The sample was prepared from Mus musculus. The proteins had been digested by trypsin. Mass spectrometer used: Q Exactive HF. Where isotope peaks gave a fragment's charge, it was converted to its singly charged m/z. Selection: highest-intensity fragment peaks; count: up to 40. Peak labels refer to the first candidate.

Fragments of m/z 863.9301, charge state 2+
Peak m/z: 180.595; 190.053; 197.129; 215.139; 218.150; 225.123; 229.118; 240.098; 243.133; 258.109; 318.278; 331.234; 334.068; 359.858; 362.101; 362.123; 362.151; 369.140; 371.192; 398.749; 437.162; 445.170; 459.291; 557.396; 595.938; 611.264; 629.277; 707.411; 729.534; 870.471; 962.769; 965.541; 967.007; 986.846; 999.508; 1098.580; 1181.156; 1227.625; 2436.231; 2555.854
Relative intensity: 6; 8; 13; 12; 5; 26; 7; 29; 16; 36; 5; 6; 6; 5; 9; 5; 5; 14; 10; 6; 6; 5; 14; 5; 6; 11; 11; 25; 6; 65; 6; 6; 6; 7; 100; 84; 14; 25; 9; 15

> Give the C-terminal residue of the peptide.
Lysine, i.e. K.

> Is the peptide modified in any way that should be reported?
No.

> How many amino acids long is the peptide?
Residue count: 15.

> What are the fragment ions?
218.150: y2, 331.234: y3, 459.291: y5, 707.411: y7, 870.471: y8, 999.508: y9, 1098.580: y10, 1227.625: y11, 243.133: b2, 629.277: b5, 225.123: b2-H2O, 611.264: b5-H2O, 215.139: a2, 229.118: internal EV, 240.098: internal EQ-H2O, 258.109: internal EQ, 371.192: internal LEQ

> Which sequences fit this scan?
ELEQEVEYFTGALAK
Probability correct: 0.99

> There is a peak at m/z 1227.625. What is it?
Peak m/z 1227.625 -> y11: the last 11 residues (EVEYFTGALAK), charge 1+.

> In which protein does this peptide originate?
DNA oxidative demethylase ALKBH2 (Alkbh2, Q6P6J4), residues 62 to 76.